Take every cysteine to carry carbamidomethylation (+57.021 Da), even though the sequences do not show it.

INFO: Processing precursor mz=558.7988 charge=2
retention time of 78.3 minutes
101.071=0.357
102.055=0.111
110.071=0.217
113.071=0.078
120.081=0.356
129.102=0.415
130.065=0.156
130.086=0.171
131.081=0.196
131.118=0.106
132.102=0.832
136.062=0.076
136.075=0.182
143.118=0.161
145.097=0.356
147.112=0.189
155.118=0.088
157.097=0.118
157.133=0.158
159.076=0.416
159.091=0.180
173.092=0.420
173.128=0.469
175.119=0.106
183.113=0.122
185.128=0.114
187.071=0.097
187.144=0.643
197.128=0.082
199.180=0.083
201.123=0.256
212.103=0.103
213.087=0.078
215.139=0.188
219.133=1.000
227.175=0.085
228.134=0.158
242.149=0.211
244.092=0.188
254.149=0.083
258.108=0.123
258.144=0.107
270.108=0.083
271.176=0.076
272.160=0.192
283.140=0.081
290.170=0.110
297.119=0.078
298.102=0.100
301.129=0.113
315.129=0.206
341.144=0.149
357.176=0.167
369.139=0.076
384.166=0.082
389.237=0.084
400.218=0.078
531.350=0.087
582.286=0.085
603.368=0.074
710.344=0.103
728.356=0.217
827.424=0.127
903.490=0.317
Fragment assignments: y1 +L at 132.102 | y2 +S at 219.133 | y3 +A at 290.170 | y4 +V at 389.237 | b2 +TA at 173.092 | b8 at 728.356 | b9 +V at 827.424 | y2-H2O at 201.123 | y3-H2O at 272.160 | b6-H2O at 582.286 | b8-H2O at 710.344 | a2 at 145.097 | int(AGV) at 228.134 | int(DAA) at 258.108 | int(VAS) at 258.144 | int(QDA) at 315.129 | int(LQD) at 357.176 | imm. Q at 101.071
Best candidate: TALQDAAGVASL
Probability correct: 85%
Mods: none | Molecular formula: C47H81N13O18 | Bond coverage: 5 of 11 | Measured neutral mass: 1115.583 Da | Termini: one end was not made by the enzyme | Order not shown by the fragments: T1-A2, L3-G8

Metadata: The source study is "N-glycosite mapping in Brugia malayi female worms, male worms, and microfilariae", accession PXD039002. Taxonomy: Brugia malayi. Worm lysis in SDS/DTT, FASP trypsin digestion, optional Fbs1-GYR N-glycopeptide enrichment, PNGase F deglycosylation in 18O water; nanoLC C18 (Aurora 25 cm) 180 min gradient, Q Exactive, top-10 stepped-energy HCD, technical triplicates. Sample details: material: microfilariae; time: microfilariae; treatment: PNGase F deglycosylation in 18O water; extract: total tryptic peptides (no enrichment). Proteolysis was carried out with trypsin. Instrument = Q Exactive; fragmentation = HCD.